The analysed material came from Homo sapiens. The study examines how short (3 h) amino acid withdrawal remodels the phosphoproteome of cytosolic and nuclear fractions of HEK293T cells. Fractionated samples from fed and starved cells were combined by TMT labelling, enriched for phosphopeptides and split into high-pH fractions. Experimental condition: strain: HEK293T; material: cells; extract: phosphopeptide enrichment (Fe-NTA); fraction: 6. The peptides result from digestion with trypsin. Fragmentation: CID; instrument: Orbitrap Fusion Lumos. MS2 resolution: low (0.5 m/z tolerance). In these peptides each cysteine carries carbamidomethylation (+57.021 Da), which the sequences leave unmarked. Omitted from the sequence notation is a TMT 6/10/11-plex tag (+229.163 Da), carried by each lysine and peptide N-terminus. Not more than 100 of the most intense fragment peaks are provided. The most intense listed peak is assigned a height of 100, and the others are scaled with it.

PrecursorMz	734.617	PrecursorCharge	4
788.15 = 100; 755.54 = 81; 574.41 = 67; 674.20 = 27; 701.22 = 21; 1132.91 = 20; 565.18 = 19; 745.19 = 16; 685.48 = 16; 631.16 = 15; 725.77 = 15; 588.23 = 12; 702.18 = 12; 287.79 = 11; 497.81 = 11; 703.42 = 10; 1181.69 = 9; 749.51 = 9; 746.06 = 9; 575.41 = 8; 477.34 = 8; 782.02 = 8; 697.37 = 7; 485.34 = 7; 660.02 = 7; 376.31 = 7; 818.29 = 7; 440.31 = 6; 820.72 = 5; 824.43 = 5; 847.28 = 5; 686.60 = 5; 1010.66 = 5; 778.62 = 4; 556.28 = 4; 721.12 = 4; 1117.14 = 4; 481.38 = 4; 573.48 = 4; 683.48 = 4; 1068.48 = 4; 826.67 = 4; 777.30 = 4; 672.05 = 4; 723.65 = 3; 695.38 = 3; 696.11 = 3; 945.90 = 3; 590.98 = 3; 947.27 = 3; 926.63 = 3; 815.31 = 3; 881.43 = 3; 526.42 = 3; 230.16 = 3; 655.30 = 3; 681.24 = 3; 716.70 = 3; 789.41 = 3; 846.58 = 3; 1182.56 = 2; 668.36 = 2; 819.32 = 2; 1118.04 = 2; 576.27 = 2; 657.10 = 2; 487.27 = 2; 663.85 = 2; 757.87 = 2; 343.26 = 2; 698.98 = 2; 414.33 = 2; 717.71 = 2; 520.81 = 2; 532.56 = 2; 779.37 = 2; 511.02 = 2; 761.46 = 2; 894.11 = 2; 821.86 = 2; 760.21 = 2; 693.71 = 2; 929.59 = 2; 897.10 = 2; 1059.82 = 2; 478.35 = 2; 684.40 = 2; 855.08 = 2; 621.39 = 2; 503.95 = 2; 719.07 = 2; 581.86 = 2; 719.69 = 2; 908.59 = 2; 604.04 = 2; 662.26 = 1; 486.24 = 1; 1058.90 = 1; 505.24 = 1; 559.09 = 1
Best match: IAAPELHKGDSDS[+79.9663]EEDEPTK
Reliability: probable, 85%
Other candidates: IAAPELHKGDS[+79.9663]DSEEDEPTK (unlikely, 10%)
Modifications: phosphorylation on S13; Formula: C114[13C]12H203N27[15N]3O47P; Share of listed intensity explained: 64%; Bond coverage: 10 of 19; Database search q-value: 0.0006; Measured neutral mass: 2934.439 Da
Assigned peaks (first sequence):
| m/z | ion |
|---|---|
| 287.79 | y3++ |
| 343.26 | b1 |
| 376.31 | y1 |
| 414.33 | b2 |
| 477.34 | y2 |
| 478.35 | y2 isotope |
| 485.34 | b3 |
| 486.24 | b3 isotope |
| 497.81 | b10+++ |
| 565.18 | b12+++ |
| 573.48 | y8-H3PO4++ |
| 574.41 | y3 |
| 575.41 | y3 isotope |
| 588.23 | b13-H3PO4+++ |
| 631.16 | b14-H3PO4+++ or y9-H3PO4++ |
| 674.20 | b15-H3PO4+++ or y10-H3PO4++ |
| 685.48 | y4-H2O |
| 686.60 | y4-H2O isotope |
| 745.19 | b16+++ |
| 755.54 | b17-H3PO4+++ |
| 788.15 | b17+++ or b18-H3PO4+++ |
| 824.43 | b6 |
| 881.43 | b13-H3PO4++ |
| 1010.66 | b15-H3PO4++ |
| 1117.14 | b16++ |
| 1132.91 | b17-H3PO4++ |
| 1181.69 | b17++ |